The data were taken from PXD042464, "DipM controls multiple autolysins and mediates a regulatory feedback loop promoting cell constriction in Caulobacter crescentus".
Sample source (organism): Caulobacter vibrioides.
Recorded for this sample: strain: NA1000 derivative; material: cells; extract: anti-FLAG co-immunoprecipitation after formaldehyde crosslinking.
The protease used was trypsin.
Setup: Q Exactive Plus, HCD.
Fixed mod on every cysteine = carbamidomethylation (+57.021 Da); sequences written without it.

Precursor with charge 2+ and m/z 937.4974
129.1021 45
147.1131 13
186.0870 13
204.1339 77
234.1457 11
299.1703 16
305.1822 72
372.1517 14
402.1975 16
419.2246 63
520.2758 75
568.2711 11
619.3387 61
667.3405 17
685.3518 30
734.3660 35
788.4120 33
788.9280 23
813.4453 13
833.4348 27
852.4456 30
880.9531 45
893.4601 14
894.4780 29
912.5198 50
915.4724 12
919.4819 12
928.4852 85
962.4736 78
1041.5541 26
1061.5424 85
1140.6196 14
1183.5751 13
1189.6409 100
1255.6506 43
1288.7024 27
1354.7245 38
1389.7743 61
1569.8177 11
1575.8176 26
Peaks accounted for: 129.1021 y1-H2O, 147.1131 y1, 186.0870 internal GQ, 204.1339 y2, 299.1703 b3, 305.1822 y3, 372.1517 internal GQGE, 402.1975 y4-NH3, 419.2246 y4, 520.2758 y5, 568.2711 b6-H2O, 619.3387 y6, 667.3405 b7-H2O, 685.3518 b7, 734.3660 y7, 788.4120 y15^2, 813.4453 b8, 833.4348 y8, 852.4456 y16^2, 880.9531 y17^2, 912.5198 b9, 928.4852 prec-H2O^2, 962.4736 y9, 1041.5541 b10, 1061.5424 y10, 1140.6196 b11, 1189.6409 y11, 1255.6506 b12, 1288.7024 y12, 1354.7245 b13, 1389.7743 y13, 1569.8177 b15, 1575.8176 y15
Proposed peptides:
1. IGQGETVKVEVDVTNTGK (99%)
Modifications: none | Elemental formula: C79H136N22O30 | Monoisotopic mass: 1872.9793 Da | Precursor error: +0.5 ppm | Protein match: beta-glucosidase (CCNA_03149, A0A0H3CBJ4) | Measured neutral mass: 1872.980 Da | Stretches of unproven order: G4-E5